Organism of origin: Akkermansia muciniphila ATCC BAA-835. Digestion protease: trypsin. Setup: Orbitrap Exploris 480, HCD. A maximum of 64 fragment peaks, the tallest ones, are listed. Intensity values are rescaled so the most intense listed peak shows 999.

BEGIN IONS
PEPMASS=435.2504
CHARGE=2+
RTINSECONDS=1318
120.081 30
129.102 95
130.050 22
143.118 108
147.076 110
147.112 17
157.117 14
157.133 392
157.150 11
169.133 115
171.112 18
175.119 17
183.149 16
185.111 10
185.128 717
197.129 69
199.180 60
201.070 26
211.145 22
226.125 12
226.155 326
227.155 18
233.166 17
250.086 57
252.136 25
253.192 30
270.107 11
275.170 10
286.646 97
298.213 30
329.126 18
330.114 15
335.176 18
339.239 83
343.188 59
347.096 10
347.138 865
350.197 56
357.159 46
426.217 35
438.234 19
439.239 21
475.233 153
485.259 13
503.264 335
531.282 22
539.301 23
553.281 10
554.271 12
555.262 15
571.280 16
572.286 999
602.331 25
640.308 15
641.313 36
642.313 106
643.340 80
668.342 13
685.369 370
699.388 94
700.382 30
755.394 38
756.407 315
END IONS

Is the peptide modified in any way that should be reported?
No modification to report.

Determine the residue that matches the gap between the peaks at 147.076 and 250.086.
For a gap of 103.010, the match is cysteine (C), with residue mass 103.009.

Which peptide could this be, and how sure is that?
IALPKPCQ, 0.99

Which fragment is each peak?
147.076 y1 | 250.086 y2 | 347.138 y3 | 475.233 y4 | 572.286 y5 | 286.646 y5^2+ | 685.369 y6 | 343.188 y6^2+ | 756.407 y7 | 185.128 b2 | 298.213 b3 | 130.050 y1-NH3 | 329.126 y3-H2O | 330.114 y3-NH3 | 555.262 y5-NH3 | 668.342 y6-NH3 | 157.133 a2 | 183.149 LP-CO internal | 201.070 PC internal | 211.145 LP internal | 226.155 PK internal | 339.239 LPK internal | 426.217 PKPC internal
Apparently also in the isolation window: GLPVPAGMK (2+, m/z 435.25): 147.112 y1 | 171.112 b2 | 335.176 y3 | 503.264 y5 | 602.331 y6 | 699.388 y7